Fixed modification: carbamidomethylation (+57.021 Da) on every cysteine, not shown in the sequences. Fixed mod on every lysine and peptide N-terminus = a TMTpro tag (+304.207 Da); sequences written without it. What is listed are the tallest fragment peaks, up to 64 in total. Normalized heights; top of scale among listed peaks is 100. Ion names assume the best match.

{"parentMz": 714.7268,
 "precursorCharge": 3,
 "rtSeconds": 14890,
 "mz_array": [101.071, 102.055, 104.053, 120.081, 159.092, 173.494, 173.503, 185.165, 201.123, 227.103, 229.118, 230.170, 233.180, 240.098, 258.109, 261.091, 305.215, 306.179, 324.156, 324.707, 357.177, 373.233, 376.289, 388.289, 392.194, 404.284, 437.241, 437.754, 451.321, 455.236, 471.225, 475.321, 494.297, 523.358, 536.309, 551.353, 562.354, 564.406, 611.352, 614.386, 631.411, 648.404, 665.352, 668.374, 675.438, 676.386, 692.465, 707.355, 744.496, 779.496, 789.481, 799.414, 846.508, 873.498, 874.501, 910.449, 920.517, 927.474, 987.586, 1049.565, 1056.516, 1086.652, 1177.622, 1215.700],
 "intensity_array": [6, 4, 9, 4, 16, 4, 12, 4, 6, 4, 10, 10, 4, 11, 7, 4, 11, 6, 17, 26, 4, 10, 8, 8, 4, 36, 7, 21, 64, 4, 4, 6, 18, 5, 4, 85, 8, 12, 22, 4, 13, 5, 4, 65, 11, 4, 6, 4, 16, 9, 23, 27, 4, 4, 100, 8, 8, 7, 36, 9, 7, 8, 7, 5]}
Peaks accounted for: 451.321 y1 +K, 611.352 y2 +C, 306.179 y2^2+, 668.374 y3 +G, 799.414 y4 +M, 927.474 y5 +Q, 1056.516 y6 +E, 404.284 b1 +V, 551.353 b2 +F, 648.404 b3 +P, 874.501 b5 +PE, 987.586 b6 +I, 1086.652 b7 +V, 1215.700 b8 +E, 910.449 y5-NH3, 376.289 a1, 523.358 a2, 846.508 a5, 201.123 internal VE-CO, 227.103 internal PE, 229.118 internal VE, 240.098 internal EQ-H2O, 258.109 internal EQ, 324.156 internal PPE, 357.177 internal VEQ, 437.241 internal PPEI, 471.225 internal FPPE, 536.309 internal PPEIV, 665.352 internal PPEIVE, 101.071 Q immonium, 102.055 E immonium, 104.053 M immonium, 120.081 F immonium, 305.215 whole tag
Best hit: VFPPEIVEQMGCK - secure, 99%
PTMs: only the fixed ones
Monoisotopic mass: 2141.1510 Da
Error: +3.5 ppm
Bond coverage: 11 of 12
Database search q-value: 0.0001
Source protein: Vesicle-fusing ATPase (Nsf, P46460)
Precursor neutral mass: 2141.159 Da
Stretches of unproven order: P4-E5

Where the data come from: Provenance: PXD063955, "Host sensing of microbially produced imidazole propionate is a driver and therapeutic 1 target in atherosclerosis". The sample derives from Mus musculus. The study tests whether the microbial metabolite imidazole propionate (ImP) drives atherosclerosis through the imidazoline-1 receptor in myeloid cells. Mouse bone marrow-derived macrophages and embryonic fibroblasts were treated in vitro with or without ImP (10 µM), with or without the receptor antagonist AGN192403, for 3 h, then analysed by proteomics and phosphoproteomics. The peptides come from proteins digested with trypsin. Tandem mass spectra were obtained on Orbitrap Fusion by means of HCD fragmentation.